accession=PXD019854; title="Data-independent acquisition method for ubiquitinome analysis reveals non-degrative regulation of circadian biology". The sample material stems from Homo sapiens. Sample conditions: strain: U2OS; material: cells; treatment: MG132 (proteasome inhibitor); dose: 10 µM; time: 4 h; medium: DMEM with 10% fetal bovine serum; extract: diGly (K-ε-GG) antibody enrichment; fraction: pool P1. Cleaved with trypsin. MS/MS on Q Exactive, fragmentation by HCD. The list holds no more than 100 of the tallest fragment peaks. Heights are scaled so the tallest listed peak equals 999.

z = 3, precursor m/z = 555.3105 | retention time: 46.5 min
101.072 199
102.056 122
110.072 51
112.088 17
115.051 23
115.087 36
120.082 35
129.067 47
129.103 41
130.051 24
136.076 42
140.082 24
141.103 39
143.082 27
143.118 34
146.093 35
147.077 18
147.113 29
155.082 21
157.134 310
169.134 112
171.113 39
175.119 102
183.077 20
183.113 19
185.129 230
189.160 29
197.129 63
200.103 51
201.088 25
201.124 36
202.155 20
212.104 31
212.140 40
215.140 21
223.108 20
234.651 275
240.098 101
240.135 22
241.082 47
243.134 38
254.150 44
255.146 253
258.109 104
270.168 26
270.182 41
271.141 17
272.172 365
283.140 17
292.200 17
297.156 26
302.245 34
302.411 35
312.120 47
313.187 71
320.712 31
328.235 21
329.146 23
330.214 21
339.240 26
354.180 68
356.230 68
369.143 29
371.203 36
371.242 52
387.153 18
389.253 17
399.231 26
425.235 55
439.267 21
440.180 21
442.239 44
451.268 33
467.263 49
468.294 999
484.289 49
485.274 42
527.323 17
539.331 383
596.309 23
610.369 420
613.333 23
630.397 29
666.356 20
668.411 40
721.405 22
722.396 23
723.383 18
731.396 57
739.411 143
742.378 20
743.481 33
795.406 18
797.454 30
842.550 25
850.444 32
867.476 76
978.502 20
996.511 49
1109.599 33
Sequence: LAQK(gg)LEQEAAPVPR - 99%
Mods: a diglycine remnant of ubiquitin on K4 | Elemental formula: C72H122N22O23 | Backbone bonds with an ion: 12 of 13 | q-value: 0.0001 | Protein's organism: Homo sapiens | Measured neutral mass: 1662.910 Da | Residues the ladder does not order: L1-A2
Assignments:
mz,ion
101.072,imm Q
102.056,imm E
112.088,imm R-NH3
115.087,AA-CO internal
143.082,AA internal
157.134,a2
169.134,PV-CO internal
175.119,y1
183.077,EA-H2O internal
185.129,b2
197.129,PV internal
200.103,AQ internal
201.088,EA internal
215.140,LE-CO internal
234.651,y4++
240.098,EQ-H2O internal
240.135,AAP internal
243.134,LE internal
255.146,y2-NH3
258.109,EQ internal
270.168,y5++
272.172,y2
313.187,b3
328.235,K(gg)L-CO internal
329.146,QEA internal
356.230,K(gg)L internal
369.143,EQE-H2O internal
371.203,QK(gg) internal
371.242,y3
387.153,EQE internal
399.231,b6++
425.235,y8-H2O++
442.239,AQK(gg) internal
451.268,y4-NH3
467.263,K(gg)LE-H2O internal
468.294,y4
484.289,QK(gg)L internal
485.274,K(gg)LE internal
539.331,y5
610.369,y6
613.333,QK(gg)LE internal
668.411,b5
721.405,y7-H2O
731.396,y12-H2O++
739.411,y7
797.454,b6
850.444,y8-NH3
867.476,y8
978.502,y9-H2O
996.511,y9
1109.599,y10